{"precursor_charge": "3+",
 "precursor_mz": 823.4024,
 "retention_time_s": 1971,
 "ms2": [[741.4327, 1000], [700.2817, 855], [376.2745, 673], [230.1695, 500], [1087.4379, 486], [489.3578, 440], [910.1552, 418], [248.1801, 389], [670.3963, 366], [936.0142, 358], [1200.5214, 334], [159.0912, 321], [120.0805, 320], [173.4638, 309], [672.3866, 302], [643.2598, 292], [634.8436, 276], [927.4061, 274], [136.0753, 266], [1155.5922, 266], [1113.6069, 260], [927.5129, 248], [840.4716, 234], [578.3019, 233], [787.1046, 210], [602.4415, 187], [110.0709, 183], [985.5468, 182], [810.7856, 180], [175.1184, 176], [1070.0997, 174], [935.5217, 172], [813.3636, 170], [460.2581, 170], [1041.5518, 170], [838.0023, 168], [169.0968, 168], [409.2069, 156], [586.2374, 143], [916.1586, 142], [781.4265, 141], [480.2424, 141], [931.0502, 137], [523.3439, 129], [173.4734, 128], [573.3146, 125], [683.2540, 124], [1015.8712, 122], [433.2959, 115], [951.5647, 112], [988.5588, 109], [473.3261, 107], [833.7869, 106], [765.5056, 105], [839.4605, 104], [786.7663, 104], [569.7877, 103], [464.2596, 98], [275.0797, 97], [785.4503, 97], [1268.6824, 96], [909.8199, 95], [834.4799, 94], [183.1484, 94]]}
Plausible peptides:
#1 (+229.16)-ETPIAWNNLLC(+57.02)NIGGPN(-17.03)GC(+57.02)R: leaning, 70%
Observed mass: 2467.185 Da
Fragment matches:
159.0912 W immonium
175.1184 y1
230.1695 cleaved tag
460.2581 b2
586.2374 y5
643.2598 y6
670.3963 b4
683.2540 y7-NH3
700.2817 y7
741.4327 b5
813.3636 y8
927.4061 y9
927.5129 b6
1041.5518 b7
1087.4379 y10
1155.5922 b8
1200.5214 y11
1268.6824 b9

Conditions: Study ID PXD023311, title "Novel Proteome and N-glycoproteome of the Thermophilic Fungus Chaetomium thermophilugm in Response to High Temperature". Material from Thermochaetoides thermophila was analysed. The sample: strain: CGMCC 3.17990; material: mycelium; medium: CCM medium; time: 3 days growth; temperature: 30, 50 and 55 °C mixed in one TMT set; fraction: 12. Digested with trypsin. How were the spectra acquired? On Q Exactive Plus, using HCD.